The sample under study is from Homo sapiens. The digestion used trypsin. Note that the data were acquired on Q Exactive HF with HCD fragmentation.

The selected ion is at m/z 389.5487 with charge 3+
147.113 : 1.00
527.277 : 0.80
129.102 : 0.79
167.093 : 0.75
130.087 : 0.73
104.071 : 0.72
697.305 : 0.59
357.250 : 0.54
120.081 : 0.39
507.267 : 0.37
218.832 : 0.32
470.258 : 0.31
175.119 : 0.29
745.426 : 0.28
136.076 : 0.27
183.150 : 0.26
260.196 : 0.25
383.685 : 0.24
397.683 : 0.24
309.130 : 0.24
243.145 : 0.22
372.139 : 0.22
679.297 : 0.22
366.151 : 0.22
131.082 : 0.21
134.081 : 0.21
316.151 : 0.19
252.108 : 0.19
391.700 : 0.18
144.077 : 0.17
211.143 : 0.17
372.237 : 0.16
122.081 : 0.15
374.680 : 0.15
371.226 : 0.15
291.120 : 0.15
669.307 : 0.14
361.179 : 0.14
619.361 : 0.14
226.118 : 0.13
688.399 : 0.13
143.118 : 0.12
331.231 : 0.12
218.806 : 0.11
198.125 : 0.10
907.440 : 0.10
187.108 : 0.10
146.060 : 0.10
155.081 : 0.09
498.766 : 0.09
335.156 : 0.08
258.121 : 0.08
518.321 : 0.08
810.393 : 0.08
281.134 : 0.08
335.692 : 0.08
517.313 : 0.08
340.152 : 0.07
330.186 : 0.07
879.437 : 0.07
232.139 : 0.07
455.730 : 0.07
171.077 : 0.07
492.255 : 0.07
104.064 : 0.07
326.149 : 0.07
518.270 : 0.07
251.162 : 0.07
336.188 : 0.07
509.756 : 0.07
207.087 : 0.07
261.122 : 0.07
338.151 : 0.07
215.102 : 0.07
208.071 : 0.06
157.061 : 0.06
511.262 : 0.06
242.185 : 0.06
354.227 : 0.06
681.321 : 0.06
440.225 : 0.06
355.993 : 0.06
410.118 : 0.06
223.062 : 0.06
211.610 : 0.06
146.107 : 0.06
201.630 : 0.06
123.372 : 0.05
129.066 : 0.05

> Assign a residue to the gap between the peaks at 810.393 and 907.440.
The gap is 97.047, which matches proline (P), residue mass 97.053.

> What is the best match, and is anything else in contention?
LGGH[Carbamidomethyl]GPSFPLK
Confidence in the match: fairly high, 85%

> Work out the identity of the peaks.
120.081 = Imm-F, 129.102 = y1-18, 130.087 = y1-17, 143.118 = a2, 147.113 = y1, 211.610 = b4^2, 242.185 = y2-18, 260.196 = y2, 309.130 = int. GGH[Carbamidomethyl], 336.188 = y6-17^2, 357.250 = y3, 366.151 = int. GGH[Carbamidomethyl]G, 470.258 = y8^2, 498.766 = y9^2, 518.270 = y10-18^2, 527.277 = y10^2, 688.399 = y6, 745.426 = y7, 810.393 = b8, 907.440 = b9

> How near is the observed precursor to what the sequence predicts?
The calculated m/z comes out at 389.5487, for an error of -0.1 ppm.

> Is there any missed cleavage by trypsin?
No site was missed.

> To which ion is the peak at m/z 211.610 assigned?
The peak at m/z 211.610 is assigned to b4^2, which represents the first 4 residues (LGGH), charge 2+.